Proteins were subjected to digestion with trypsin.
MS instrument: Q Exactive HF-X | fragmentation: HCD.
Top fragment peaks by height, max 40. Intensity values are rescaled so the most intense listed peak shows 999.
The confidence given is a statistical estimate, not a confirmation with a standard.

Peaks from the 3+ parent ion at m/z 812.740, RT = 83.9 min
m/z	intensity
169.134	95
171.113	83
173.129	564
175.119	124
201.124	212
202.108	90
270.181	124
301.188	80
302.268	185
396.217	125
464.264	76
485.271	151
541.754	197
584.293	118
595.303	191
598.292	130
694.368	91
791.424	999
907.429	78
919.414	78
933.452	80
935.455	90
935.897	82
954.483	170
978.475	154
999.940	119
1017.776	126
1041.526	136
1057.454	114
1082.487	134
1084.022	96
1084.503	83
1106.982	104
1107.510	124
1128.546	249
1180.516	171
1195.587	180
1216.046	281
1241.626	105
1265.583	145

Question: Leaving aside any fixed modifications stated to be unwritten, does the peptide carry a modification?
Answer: Yes. To be listed: carbamidomethylation on C6.

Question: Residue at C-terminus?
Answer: Arginine [R].

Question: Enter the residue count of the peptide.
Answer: 22 amino acid residues.

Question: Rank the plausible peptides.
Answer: LGVVEC(+57.02)ASHELLSSYPVMFAAR
Match probability: 99%
Also possible: none

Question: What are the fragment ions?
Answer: y1 (175.12), y4 (464.26), y5 (595.30), y6 (694.37), y7 (791.42), y7(2+) (396.22), y8 (954.48), y9 (1041.53), y10 (1128.55), y11 (1241.63), y19(2+) (1084.02), b2 (171.11), b3 (270.18), b10 (1082.49), b10(2+) (541.75), b11 (1195.59), b11(2+) (598.29), b9-18 (935.46), internal-LS-28 (173.13), internal-LS (201.12)

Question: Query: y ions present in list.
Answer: y1, y4, y5, y6, y7, y8, y9, y10, y11 and y19.

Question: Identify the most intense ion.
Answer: That peak, m/z 791.424, is y7: the last 7 residues (PVMFAAR), charge 1+.